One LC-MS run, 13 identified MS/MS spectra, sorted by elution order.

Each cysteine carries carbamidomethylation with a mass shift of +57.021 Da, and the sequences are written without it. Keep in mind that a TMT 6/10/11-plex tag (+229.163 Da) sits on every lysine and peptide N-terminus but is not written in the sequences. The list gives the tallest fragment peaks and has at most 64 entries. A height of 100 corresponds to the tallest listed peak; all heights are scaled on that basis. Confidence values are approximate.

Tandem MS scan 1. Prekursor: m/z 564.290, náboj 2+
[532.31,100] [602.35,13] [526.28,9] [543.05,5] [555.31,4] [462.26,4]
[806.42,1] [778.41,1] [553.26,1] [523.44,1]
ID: GSLDGFM(ox)R
Match confidence: 90%
Molecular formula: C45[13C]4H79N12[15N]O15S
Explained intensity: 20%
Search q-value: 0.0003
Observed mass: 1126.565 Da
Peak identities: 526.28 [y4] | 555.31 [precursor-H2O^2+] | 602.35 [b4] | 806.42 [b6]

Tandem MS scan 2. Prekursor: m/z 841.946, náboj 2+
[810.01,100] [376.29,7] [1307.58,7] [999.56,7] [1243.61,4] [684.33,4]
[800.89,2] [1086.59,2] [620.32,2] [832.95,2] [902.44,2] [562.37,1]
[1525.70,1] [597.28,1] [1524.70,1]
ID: YGM(ox)SPPGSVADK
Match confidence: 90%
Molecular formula: C68[13C]8H121N15[15N]2O23S
Explained intensity: 21%
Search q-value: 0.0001
Observed mass: 1681.877 Da
Peak identities: 376.29 [y1] | 562.37 [y3] | 597.28 [b3] | 684.33 [b4] | 999.56 [y8] | 1086.59 [y9] | 1307.58 [b11]

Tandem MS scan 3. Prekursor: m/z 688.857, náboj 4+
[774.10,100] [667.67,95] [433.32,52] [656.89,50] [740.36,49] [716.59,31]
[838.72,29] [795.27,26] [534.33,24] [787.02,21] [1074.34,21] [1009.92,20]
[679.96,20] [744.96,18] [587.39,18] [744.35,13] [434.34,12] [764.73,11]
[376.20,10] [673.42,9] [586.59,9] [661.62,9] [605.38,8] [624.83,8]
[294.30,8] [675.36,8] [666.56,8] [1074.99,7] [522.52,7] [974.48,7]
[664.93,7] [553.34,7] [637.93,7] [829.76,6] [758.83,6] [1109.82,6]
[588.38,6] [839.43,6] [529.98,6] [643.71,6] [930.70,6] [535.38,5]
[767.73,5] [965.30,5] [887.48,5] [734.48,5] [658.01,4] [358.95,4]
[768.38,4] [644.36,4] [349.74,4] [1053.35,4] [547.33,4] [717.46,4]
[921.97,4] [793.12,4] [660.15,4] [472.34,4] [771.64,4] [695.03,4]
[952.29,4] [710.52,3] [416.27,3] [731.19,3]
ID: RQDSDLVQCGVTSPSSAEATGK as its M+1 isotope
Match confidence: 90%
Molecular formula: C107[13C]8H193N31[15N]2O42S
Explained intensity: 28%
Observed mass: 2751.399 Da (M+1 peak)
Peak identities: 376.20 [y1] | 433.32 [y2] | 434.34 [y2 iso1] | 534.33 [y3] | 535.38 [y3 iso1] | 586.59 [b8^2+] | 587.39 [y4-H2O] | 605.38 [y4] | 673.42 [y12-H2O^2+] | 734.48 [y5] | 744.35 [b11^2+] | 795.27 [b12^2+] | 838.72 [b13^2+] | 1074.34 [b18^2+]

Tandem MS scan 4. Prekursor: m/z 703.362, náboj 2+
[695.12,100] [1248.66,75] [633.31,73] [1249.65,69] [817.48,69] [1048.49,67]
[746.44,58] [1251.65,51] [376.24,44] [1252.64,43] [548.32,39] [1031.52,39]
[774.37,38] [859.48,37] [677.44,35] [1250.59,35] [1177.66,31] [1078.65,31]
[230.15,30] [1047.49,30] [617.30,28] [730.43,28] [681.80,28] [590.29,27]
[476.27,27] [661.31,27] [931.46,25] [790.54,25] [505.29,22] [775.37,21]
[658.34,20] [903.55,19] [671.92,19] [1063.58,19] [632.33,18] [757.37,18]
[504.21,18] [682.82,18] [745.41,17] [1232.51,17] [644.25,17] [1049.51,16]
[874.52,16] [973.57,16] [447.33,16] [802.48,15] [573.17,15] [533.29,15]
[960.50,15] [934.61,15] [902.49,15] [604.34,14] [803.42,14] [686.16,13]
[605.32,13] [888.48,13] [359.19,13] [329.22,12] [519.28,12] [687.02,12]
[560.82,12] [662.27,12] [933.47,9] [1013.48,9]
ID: ECILGMNPSR
Match confidence: 90%
Molecular formula: C55[13C]4H101N16[15N]O18S2
Explained intensity: 15%
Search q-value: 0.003
Observed mass: 1404.709 Da
Peak identities: 359.19 [y3 or b1] | 519.28 [b2] | 604.34 [y5 or a3] | 632.33 [b3] | 644.25 [y6-NH3] | 661.31 [y6] | 662.27 [y6 iso1] | 745.41 [b4] | 757.37 [y7-NH3] | 774.37 [y7] | 775.37 [y7 iso1] | 802.48 [b5] | 933.47 [b6] | 1047.49 [y9 or b7]

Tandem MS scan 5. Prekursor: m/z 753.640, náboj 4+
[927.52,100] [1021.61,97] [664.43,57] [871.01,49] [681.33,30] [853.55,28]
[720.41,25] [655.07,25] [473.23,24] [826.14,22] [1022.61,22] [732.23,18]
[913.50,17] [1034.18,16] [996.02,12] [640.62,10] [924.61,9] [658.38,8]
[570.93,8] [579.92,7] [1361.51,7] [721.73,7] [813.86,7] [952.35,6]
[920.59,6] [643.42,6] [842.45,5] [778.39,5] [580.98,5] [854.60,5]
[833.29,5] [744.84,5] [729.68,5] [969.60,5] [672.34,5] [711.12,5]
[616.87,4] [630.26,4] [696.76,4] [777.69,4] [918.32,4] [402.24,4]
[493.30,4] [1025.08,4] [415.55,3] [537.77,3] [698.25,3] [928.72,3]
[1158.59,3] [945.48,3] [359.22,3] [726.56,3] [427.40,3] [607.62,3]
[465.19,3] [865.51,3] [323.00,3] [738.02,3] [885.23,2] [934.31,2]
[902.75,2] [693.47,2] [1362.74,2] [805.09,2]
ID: EERGEDEASEPPAGGLHPAPLQLGLGR
Match confidence: 99%
Molecular formula: C126[13C]4H208N37[15N]O44
Explained intensity: 59%
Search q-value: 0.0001
Observed mass: 3010.531 Da
Peak identities: 359.22 [b1] | 402.24 [y4] | 473.23 [b6^2+] | 537.77 [b7^2+] | 643.42 [y6] | 664.43 [b17^3+] | 681.33 [b10^2+] | 693.47 [y14^2+] | 720.41 [b19^3+ or y15-NH3^2+] | 777.69 [y16^2+] | 778.39 [b12^2+] | 813.86 [b13^2+] | 826.14 [y17^2+] | 853.55 [y8] | 854.60 [y8 iso1] | 871.01 [b15^2+ or b23^3+] | 924.61 [y9] | 934.31 [y19^2+] | 945.48 [b6] | 969.60 [y20^2+] | 996.02 [b17^2+] | 1021.61 [y10] | 1022.61 [y10 iso1] | 1034.18 [y21^2+] | 1158.59 [y11] | 1361.51 [b10]

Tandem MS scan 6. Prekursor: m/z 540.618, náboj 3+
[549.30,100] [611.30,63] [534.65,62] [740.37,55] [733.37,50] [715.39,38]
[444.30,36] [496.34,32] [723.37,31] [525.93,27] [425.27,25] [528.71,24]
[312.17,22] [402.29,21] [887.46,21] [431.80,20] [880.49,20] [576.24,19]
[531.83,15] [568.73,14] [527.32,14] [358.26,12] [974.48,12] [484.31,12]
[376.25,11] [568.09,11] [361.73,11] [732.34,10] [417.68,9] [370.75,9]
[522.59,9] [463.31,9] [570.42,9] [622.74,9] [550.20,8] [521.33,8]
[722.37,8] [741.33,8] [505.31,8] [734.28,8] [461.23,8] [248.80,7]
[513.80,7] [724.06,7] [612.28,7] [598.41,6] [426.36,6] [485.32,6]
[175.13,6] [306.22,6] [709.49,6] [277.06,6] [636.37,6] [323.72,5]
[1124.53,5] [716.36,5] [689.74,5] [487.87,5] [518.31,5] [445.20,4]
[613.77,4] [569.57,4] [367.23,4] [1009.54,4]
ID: TAFPSFEDALHR
Match confidence: 99%
Molecular formula: C71[13C]4H111N18[15N]O21
Explained intensity: 73%
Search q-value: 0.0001
Observed mass: 1618.832 Da
Peak identities: 175.13 [y1] | 248.80 [y4^2+] | 306.22 [y5^2+] | 312.17 [y2] | 361.73 [y6-H2O^2+] | 370.75 [y6^2+] | 402.29 [b2] | 425.27 [y3] | 426.36 [y3 iso1] | 431.80 [b6-H2O^2+] | 444.30 [y7^2+] | 487.87 [y8^2+] | 496.34 [y4] | 505.31 [b7^2+] | 521.33 [a3] | 527.32 [y9-H2O^2+] | 534.65 [precursor-H2O^3+] | 549.30 [b3] | 550.20 [b3 iso1] | 598.41 [b9^2+] | 611.30 [y5] | 612.28 [y5 iso1] | 636.37 [y11-H2O^2+] | 715.39 [b5-H2O] | 716.36 [b5-H2O iso1] | 722.37 [y6-H2O] | 723.37 [b11^2+] | 733.37 [b5] | 734.28 [b5 iso1] | 740.37 [y6] | 741.33 [y6 iso1] | 880.49 [b6] | 887.46 [y7] | 974.48 [y8] | 1009.54 [b7] | 1124.53 [b8]

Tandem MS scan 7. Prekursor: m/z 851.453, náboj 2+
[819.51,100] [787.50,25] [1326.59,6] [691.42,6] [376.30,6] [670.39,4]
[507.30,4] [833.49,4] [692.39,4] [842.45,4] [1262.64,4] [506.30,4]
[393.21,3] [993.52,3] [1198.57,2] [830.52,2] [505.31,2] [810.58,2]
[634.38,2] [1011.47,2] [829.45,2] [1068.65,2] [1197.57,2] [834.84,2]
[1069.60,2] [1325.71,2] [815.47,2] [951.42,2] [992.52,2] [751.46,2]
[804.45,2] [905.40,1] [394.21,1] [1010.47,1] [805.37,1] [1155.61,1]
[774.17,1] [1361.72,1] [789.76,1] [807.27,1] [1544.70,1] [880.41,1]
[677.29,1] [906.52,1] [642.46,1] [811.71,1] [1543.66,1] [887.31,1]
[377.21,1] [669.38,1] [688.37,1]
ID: M(ox)GIGM(ox)AEFLDK
Match confidence: 90%
Molecular formula: C69[13C]8H126N14[15N]2O22S2
Explained intensity: 7%
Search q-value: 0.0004
Observed mass: 1700.891 Da
Peak identities: 376.30 [y1] | 842.45 [precursor-H2O^2+] | 1326.59 [b10]

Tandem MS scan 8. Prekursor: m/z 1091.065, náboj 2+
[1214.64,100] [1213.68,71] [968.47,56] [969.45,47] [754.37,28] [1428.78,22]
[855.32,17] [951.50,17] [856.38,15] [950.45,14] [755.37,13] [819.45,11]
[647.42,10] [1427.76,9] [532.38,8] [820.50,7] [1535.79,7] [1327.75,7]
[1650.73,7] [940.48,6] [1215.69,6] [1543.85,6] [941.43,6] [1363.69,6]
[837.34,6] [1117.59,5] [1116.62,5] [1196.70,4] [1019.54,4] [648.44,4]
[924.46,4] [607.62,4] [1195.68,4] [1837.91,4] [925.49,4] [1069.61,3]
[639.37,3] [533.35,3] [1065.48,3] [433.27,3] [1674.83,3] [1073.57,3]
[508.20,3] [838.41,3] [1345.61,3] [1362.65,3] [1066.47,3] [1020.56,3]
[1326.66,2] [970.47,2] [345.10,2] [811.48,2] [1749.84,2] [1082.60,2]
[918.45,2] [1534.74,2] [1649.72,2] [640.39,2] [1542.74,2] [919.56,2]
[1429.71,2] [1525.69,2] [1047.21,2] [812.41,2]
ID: DYMDTLPPTVGDDVGK
Match confidence: 99%
Molecular formula: C90[13C]8H155N19[15N]2O32S
Explained intensity: 54%
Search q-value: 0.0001
Observed mass: 2180.115 Da
Peak identities: 345.10 [b1] | 433.27 [y2] | 508.20 [b2] | 532.38 [y3] | 533.35 [y3 iso1] | 639.37 [b3] | 647.42 [y4] | 648.44 [y4 iso1] | 754.37 [b4] | 755.37 [b4 iso1] | 819.45 [y6] | 820.50 [y6 iso1] | 837.34 [b5-H2O] | 838.41 [b5-H2O iso1] | 855.32 [b5] | 918.45 [y7] | 940.48 [a6] | 950.45 [b6-H2O] | 951.50 [b6-NH3] | 968.47 [b6] | 1019.54 [y8] | 1020.56 [y8 iso1] | 1065.48 [b7] | 1066.47 [b7 iso1] | 1116.62 [y9] | 1195.68 [y10-H2O] | 1196.70 [y10-NH3] | 1213.68 [y10] | 1326.66 [y11] | 1362.65 [b10] | 1427.76 [y12] | 1534.74 [b12] | 1649.72 [b13]

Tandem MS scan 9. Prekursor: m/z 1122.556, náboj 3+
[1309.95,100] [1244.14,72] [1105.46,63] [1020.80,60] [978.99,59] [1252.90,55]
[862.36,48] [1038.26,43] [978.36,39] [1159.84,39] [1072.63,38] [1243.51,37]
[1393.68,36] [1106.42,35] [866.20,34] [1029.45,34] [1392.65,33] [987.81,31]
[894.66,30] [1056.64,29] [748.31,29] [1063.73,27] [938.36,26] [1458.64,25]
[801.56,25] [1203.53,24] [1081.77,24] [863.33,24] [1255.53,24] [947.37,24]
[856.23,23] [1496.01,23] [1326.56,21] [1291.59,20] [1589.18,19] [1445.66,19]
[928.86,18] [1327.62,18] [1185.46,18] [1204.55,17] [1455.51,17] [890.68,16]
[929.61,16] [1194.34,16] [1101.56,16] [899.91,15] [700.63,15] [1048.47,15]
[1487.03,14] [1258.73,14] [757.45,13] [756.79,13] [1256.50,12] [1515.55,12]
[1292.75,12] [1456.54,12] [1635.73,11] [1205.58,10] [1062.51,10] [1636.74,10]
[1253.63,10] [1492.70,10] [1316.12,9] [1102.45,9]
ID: HPVTVYNVSNLQESLEAEEM(ox)DEETK
Match confidence: 90%
Molecular formula: C138[13C]8H231N33[15N]2O53S
Explained intensity: 18%
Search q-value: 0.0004
Observed mass: 3364.646 Da
Peak identities: 856.23 [b13^2+] | 890.68 [b14-H2O^2+] | 899.91 [b14^2+] | 1020.80 [b16^2+] | 1185.46 [b19^2+] | 1255.53 [y8] | 1256.50 [y8 iso1] | 1258.73 [b20^2+] | 1316.12 [b21^2+] | 1326.56 [y9] | 1327.62 [y9 iso1] | 1445.66 [b23^2+] | 1455.51 [y10] | 1456.54 [y10 iso1] | 1496.01 [b24^2+]

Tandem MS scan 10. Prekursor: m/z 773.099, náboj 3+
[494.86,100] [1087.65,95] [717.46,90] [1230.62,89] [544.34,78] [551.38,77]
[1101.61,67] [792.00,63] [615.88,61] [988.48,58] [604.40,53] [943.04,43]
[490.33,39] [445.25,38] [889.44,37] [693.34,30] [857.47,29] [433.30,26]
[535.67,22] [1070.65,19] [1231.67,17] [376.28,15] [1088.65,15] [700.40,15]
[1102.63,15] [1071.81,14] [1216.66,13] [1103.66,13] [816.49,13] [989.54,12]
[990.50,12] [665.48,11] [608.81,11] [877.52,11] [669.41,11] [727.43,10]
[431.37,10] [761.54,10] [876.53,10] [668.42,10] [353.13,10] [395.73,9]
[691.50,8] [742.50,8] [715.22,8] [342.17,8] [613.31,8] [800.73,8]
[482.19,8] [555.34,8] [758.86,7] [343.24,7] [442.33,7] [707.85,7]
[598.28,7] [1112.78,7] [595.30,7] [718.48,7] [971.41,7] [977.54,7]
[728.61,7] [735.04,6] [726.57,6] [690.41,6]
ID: YDANPVVIEPSSVLNGGK
Match confidence: 99%
Molecular formula: C98[13C]8H171N23[15N]2O32
Explained intensity: 76%
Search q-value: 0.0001
Observed mass: 2316.275 Da
Peak identities: 376.28 [y1] | 395.73 [b5^2+] | 433.30 [y2] | 445.25 [b6^2+] | 490.33 [y3] | 544.34 [y9^2+] | 551.38 [a3] | 604.40 [y4] | 608.81 [y10^2+] | 615.88 [b9^2+] | 665.48 [y11^2+] | 693.34 [b4] | 700.40 [y5-NH3] | 707.85 [b11^2+] | 717.46 [y5] | 718.48 [y5 iso1] | 742.50 [b12-H2O^2+] | 792.00 [b13-H2O^2+] | 816.49 [y6] | 857.47 [b14^2+] | 889.44 [b6] | 943.04 [b16^2+] | 988.48 [b7] | 989.54 [b7 iso1] | 1070.65 [y9-NH3] | 1071.81 [y9-NH3 iso1] | 1087.65 [y9] | 1088.65 [y9 iso1] | 1101.61 [b8] | 1102.63 [b8 iso1] | 1216.66 [y10] | 1230.62 [b9] | 1231.67 [b9 iso1]

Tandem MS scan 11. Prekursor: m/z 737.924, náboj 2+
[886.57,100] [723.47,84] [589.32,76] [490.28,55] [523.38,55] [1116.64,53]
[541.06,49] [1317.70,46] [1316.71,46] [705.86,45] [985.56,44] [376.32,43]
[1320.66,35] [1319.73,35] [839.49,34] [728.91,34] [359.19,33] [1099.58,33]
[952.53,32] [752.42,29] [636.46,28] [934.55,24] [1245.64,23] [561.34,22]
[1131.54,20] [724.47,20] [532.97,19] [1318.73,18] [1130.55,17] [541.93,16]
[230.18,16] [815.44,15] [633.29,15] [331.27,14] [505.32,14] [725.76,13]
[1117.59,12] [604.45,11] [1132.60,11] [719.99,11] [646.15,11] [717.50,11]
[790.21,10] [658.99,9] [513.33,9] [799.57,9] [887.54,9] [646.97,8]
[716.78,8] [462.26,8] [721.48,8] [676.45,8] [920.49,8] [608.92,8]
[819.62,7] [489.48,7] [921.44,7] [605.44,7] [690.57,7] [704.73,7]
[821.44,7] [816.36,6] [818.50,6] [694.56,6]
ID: EMVYSLFK
Match confidence: 99%
Molecular formula: C64[13C]8H113N11[15N]2O17S
Explained intensity: 58%
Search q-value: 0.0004
Observed mass: 1473.833 Da
Peak identities: 331.27 [a1] | 359.19 [b1] | 376.32 [y1] | 462.26 [a2] | 490.28 [b2] | 505.32 [y2-H2O] | 523.38 [y2] | 561.34 [a3] | 589.32 [b3] | 636.46 [y3] | 723.47 [y4] | 724.47 [y4 iso1] | 728.91 [precursor-H2O^2+] | 752.42 [b4] | 821.44 [b5-H2O] | 839.49 [b5] | 886.57 [y5] | 887.54 [y5 iso1] | 934.55 [b6-H2O] | 952.53 [b6] | 985.56 [y6] | 1099.58 [b7] | 1116.64 [y7] | 1117.59 [y7 iso1]

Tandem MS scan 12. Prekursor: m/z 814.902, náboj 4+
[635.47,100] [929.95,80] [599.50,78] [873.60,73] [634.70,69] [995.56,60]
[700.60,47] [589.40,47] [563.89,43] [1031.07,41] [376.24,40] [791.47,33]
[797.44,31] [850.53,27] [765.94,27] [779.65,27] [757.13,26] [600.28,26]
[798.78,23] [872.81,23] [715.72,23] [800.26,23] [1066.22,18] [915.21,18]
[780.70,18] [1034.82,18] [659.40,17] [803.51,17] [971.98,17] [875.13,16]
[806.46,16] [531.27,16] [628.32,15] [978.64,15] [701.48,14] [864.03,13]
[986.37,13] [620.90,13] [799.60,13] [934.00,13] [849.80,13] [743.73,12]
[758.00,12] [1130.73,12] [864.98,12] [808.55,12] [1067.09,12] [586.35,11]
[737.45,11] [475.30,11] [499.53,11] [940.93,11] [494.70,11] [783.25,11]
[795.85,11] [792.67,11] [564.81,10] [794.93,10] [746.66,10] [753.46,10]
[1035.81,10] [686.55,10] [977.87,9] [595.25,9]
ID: DLHECLEAAMIEGEIESLHSENSGK
Match confidence: 99%
Molecular formula: C131[13C]8H224N34[15N]2O49S2
Explained intensity: 31%
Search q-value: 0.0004
Observed mass: 3255.579 Da
Peak identities: 376.24 [y1] | 499.53 [b6^2+] | 563.89 [b7^2+] | 599.50 [b8^2+] | 634.70 [y4 or b9^2+] | 700.60 [b10^2+] | 757.13 [b11^2+] | 808.55 [y13^2+] | 850.53 [y6] | 929.95 [y15^2+] | 1066.22 [y18^2+] | 1130.73 [y19^2+]

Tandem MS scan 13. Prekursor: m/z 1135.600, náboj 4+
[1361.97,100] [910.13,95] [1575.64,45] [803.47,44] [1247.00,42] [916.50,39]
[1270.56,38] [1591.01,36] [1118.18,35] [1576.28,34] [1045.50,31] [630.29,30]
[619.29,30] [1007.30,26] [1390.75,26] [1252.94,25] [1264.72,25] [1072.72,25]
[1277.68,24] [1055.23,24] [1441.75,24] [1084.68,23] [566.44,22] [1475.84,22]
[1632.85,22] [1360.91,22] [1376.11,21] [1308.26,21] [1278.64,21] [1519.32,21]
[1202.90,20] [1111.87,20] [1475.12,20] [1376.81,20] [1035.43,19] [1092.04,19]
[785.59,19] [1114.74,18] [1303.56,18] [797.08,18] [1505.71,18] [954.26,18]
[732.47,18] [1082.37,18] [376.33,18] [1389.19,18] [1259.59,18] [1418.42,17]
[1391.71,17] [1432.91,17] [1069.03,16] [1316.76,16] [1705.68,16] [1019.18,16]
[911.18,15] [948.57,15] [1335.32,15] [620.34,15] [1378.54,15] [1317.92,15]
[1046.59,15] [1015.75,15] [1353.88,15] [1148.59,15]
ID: IVPDDFETMLNSNINDLLMVTYLANLTQSQIALNEK
Match confidence: 90%
Molecular formula: C195[13C]8H330N46[15N]2O64S2
Explained intensity: 38%
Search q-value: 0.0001
Observed mass: 4538.371 Da
Peak identities: 376.33 [y1] | 566.44 [y8^2+] | 619.29 [y3] | 620.34 [y3 iso1] | 732.47 [y4] | 803.47 [y5] | 910.13 [b14^2+] | 916.50 [y6 or b6] | 1045.50 [b7] | 1046.59 [b7 iso1] | 1247.00 [y20^2+] | 1252.94 [b20^2+] | 1259.59 [y9 or b9-H2O] | 1277.68 [b9] | 1278.64 [b9 iso1] | 1360.91 [y10] | 1390.75 [b10] | 1391.71 [b10 iso1] | 1475.12 [y24^2+] | 1575.64 [y26^2+] | 1705.68 [b13]

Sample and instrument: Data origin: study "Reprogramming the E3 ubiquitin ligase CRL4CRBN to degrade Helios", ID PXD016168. Derived from Homo sapiens. Conditions of this sample: run type: fraction series; strain: Jurkat; material: cells; health: T-cell acute lymphoblastic leukemia cell line; time: 4 hours; tmt channels: vehicle (DMSO) x3, ALV1 1 µM, ALV2 1 µM; fraction: 3. Proteolysis: trypsin. Spectra were acquired by CID fragmentation; the instrument was Orbitrap Fusion Lumos. Low-resolution MS/MS; allow 0.5 m/z on fragment masses.